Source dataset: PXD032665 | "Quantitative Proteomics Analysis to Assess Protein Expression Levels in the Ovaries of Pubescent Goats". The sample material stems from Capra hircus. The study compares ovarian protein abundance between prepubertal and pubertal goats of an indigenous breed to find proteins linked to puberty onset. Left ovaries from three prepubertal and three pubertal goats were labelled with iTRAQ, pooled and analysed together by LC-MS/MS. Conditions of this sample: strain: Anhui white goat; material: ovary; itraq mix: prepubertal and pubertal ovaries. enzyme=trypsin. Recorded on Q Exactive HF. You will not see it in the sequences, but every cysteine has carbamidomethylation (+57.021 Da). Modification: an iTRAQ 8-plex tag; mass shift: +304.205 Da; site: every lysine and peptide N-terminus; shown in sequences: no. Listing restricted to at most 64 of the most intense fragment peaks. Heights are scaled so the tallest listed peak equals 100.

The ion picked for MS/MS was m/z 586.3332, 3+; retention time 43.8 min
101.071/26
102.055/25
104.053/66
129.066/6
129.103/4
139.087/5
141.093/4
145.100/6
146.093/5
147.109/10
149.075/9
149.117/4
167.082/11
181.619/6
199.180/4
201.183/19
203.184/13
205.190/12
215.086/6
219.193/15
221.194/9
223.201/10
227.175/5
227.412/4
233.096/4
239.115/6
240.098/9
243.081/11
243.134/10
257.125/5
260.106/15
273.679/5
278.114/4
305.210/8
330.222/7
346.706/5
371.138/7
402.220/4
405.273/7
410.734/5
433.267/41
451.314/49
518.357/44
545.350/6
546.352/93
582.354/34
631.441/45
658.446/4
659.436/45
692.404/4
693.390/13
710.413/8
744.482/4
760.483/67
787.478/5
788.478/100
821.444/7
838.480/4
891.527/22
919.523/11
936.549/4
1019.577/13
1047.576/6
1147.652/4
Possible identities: no reliable match
Measured neutral mass: 1755.978 Da